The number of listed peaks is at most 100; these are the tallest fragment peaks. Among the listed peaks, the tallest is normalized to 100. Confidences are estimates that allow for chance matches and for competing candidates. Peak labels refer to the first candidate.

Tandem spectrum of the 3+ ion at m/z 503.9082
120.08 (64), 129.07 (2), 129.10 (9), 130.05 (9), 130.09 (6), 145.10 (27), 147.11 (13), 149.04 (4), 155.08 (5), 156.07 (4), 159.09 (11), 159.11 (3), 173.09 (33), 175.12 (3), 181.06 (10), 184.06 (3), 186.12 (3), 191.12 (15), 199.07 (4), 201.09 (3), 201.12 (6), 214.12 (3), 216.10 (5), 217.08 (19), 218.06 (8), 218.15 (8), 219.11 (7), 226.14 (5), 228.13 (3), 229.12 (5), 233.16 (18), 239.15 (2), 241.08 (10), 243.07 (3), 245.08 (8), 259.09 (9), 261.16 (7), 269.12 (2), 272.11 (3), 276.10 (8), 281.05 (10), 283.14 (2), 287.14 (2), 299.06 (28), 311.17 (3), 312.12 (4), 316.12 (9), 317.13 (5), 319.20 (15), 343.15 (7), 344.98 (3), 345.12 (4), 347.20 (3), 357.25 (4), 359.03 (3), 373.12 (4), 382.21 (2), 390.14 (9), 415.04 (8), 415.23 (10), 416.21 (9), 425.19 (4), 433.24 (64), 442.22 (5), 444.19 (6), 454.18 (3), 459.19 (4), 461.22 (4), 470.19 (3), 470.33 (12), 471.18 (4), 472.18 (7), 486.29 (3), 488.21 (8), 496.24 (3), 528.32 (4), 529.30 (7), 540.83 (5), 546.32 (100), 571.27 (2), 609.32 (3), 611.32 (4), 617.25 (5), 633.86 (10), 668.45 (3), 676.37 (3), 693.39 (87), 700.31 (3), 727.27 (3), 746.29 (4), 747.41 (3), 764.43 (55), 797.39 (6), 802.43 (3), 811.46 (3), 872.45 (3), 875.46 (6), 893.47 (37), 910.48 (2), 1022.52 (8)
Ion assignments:
147.11  y1
218.15  y2
319.20  y3
433.24  y4
546.32  y5
693.39  y6
347.20  y6++
764.43  y7
893.47  y8
1022.52  y9
129.10  y1-H2O
130.09  y1-NH3
201.12  y2-NH3
415.23  y4-H2O
416.21  y4-NH3
528.32  y5-H2O
529.30  y5-NH3
747.41  y7-NH3
875.46  y8-H2O
609.32  y11-H2O++
145.10  internal TA-CO
155.08  internal TA-H2O
173.09  internal TA
186.12  internal NV-CO
191.12  internal AF-CO
201.09  internal EA
214.12  internal NV
216.10  internal NT
219.11  internal AF
228.13  internal IN
229.12  internal VE
233.16  internal FI-CO
241.08  internal EE-H2O
259.09  internal EE
261.16  internal FI
269.12  internal NTA-H2O
287.14  internal NTA
120.08  F immonium
Candidate: [Carbamyl]-AC[Carbamidomethyl]NVEEAFINTAK - fairly confident, 90%
Calculated monoisotopic mass: 1508.6929 Da | Bonds covered: 9 of 12 | Source protein: Ras-related protein Rab-2B (RAB2B, Q8WUD1) | Neutral mass: 1508.703 Da | Order not shown by the fragments: A1-V4

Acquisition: The sample was prepared from Homo sapiens. Ion dissociation was performed by HCD.